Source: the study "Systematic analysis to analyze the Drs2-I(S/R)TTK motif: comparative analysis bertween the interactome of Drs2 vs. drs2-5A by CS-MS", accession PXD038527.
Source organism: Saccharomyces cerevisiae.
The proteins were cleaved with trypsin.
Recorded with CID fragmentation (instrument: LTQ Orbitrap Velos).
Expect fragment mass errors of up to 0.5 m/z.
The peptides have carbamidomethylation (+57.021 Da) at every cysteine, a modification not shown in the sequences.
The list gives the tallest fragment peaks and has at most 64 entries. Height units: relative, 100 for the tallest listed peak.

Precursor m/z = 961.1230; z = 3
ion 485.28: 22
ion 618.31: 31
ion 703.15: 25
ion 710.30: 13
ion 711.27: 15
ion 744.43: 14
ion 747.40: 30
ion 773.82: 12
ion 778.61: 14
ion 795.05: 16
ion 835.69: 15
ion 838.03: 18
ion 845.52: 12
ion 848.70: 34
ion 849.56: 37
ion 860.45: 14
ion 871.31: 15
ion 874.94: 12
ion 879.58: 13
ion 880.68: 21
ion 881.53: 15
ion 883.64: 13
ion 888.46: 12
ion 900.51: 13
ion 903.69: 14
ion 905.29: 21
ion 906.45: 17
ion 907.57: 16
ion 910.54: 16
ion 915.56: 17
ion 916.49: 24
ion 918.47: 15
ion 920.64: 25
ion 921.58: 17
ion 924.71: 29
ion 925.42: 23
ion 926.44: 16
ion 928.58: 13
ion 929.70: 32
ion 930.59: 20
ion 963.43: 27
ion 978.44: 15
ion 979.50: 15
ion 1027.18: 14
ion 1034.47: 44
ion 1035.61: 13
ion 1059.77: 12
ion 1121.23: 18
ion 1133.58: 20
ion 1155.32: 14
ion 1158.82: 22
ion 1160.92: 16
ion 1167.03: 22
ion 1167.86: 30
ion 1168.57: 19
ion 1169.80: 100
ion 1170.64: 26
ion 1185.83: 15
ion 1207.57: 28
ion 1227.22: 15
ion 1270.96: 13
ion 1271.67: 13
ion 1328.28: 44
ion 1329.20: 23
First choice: ILDSDPTSNEIPLESDVSSLESLENR and a sodium ion in place of a proton (+21.982 Da), position not fixed by the fragments
How sure: 40%
Could also be: none
Precursor neutral mass: 2880.347 Da
Interpreted peaks:
ion 485.28: 22 "?"
ion 618.31: 31 "y5"
ion 703.15: 25 "?"
ion 710.30: 13 "?"
ion 711.27: 15 "?"
ion 744.43: 14 "?"
ion 747.40: 30 "y6"
ion 773.82: 12 "b14++"
ion 778.61: 14 "?"
ion 795.05: 16 "?"
ion 835.69: 15 "?"
ion 838.03: 18 "y15++"
ion 845.52: 12 "?"
ion 848.70: 34 "?"
ion 849.56: 37 "?"
ion 860.45: 14 "y7"
ion 871.31: 15 "?"
ion 874.94: 12 "b16++"
ion 879.58: 13 "?"
ion 880.68: 21 "?"
ion 881.53: 15 "?"
ion 883.64: 13 "?"
ion 888.46: 12 "?"
ion 900.51: 13 "?"
ion 903.69: 14 "?"
ion 905.29: 21 "?"
ion 906.45: 17 "?"
ion 907.57: 16 "?"
ion 910.54: 16 "?"
ion 915.56: 17 "?"
ion 916.49: 24 "?"
ion 918.47: 15 "?"
ion 920.64: 25 "?"
ion 921.58: 17 "?"
ion 924.71: 29 "b17++"
ion 925.42: 23 "b9-H2O"
ion 926.44: 16 "?"
ion 928.58: 13 "?"
ion 929.70: 32 "?"
ion 930.59: 20 "?"
ion 963.43: 27 "?"
ion 978.44: 15 "?"
ion 979.50: 15 "?"
ion 1027.18: 14 "y18++"
ion 1034.47: 44 "y9"
ion 1035.61: 13 "y9 isotope"
ion 1059.77: 12 "?"
ion 1121.23: 18 "y20++"
ion 1133.58: 20 "y10"
ion 1155.32: 14 "?"
ion 1158.82: 22 "?"
ion 1160.92: 16 "?"
ion 1167.03: 22 "?"
ion 1167.86: 30 "?"
ion 1168.57: 19 "?"
ion 1169.80: 100 "y21++"
ion 1170.64: 26 "?"
ion 1185.83: 15 "?"
ion 1207.57: 28 "b11"
ion 1227.22: 15 "y22++"
ion 1270.96: 13 "?"
ion 1271.67: 13 "?"
ion 1328.28: 44 "y24++"
ion 1329.20: 23 "?"